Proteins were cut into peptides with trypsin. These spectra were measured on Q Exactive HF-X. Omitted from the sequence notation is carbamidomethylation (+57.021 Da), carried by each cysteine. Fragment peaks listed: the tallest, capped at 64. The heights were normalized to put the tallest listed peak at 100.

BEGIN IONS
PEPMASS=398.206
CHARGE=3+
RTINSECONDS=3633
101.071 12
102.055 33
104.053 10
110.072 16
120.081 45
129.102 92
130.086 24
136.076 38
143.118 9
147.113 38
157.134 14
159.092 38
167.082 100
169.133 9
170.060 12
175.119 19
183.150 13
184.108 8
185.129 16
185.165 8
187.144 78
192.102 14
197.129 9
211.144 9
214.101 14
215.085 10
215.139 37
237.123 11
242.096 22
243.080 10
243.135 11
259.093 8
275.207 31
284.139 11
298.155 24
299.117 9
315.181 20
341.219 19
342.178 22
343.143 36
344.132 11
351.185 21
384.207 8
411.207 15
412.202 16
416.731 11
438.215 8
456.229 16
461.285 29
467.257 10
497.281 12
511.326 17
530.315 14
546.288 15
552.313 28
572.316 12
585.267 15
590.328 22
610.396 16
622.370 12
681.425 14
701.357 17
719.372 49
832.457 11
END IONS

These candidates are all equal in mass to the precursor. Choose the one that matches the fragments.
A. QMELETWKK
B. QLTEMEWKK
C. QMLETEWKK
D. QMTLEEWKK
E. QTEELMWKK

Choice D, QMTLEEWKK. Number of matched b and y ions: 4 for A, 4 for B, 5 for C, 8 for D and 3 for E.

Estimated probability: 99%
Fragment annotation:
147.11 y1
275.21 y2
461.29 y3
590.33 y4
719.37 y5
832.46 y6
416.73 y6++
467.26 y7++
129.10 y1-H2O
130.09 y1-NH3
572.32 y4-H2O
701.36 y5-H2O
351.19 y5-H2O++
242.10 b2-H2O
243.08 b2-NH3
343.14 b3-H2O
456.23 b4-H2O
585.27 b5-H2O
101.07 a1
102.06 immonium E
104.05 immonium M
159.09 immonium W